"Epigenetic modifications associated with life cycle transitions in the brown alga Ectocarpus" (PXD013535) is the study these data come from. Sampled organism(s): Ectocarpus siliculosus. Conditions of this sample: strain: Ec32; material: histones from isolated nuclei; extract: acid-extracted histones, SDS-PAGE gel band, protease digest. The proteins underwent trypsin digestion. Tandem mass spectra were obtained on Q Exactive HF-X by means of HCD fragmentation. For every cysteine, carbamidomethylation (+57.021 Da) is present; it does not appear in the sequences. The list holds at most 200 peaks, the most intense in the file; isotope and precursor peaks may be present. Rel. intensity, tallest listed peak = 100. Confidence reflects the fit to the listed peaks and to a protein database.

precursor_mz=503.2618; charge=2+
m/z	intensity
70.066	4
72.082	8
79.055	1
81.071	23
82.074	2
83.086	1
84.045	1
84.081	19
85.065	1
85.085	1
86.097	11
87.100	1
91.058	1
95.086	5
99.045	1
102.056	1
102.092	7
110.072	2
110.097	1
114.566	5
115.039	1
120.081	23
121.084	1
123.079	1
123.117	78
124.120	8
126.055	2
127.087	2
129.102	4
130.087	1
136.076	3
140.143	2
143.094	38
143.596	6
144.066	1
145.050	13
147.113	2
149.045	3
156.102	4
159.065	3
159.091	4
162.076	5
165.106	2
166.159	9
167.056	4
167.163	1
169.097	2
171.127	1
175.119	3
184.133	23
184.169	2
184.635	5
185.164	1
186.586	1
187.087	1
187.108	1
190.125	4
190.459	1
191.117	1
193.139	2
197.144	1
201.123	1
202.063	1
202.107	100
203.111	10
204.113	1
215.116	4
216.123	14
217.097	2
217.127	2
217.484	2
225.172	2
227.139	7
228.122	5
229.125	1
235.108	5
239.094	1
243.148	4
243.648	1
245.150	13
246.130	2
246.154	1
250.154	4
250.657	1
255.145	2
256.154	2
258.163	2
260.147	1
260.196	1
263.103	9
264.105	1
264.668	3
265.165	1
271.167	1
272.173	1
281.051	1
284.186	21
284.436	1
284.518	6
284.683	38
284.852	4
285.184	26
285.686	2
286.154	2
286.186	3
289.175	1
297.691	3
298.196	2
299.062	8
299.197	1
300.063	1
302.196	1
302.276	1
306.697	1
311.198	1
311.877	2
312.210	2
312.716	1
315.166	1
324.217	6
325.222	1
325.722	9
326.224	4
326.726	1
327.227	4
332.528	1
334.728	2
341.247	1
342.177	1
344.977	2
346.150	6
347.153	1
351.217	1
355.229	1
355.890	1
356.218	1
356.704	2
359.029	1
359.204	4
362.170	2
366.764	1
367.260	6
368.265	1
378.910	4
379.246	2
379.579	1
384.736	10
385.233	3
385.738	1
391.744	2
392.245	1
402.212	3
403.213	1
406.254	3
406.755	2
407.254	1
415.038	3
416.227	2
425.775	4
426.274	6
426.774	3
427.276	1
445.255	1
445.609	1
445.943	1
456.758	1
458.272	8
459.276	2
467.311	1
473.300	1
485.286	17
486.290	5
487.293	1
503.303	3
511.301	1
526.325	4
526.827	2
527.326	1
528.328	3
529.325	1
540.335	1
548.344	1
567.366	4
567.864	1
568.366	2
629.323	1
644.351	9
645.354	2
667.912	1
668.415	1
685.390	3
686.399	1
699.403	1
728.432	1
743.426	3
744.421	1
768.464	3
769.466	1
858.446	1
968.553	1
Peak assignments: 175.119 = y1, 272.173 = y2, 359.204 = y3, 458.272 = y4, 644.351 = y5, 743.426 = y6, 858.446 = y7, 263.103 = b2, 362.170 = b3, 255.145 = y2-NH3, 342.177 = y3-NH3, 235.108 = a2, 70.066 = Imm-P, 72.082 = Imm-V, 120.081 = Imm-F, 159.091 = Imm-W, 121.084 = Imm-F isotope, 264.105 = b2 isotope, 459.276 = y4 isotope, 645.354 = y5 isotope
Peptide matches:
1. FDVWVSPR - 0.90
Mods: none
Precursor mass error: +1.1 ppm
Matched intensity: 10%
Bonds covered: 7 of 7
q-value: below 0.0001
Taxon: Ectocarpus siliculosus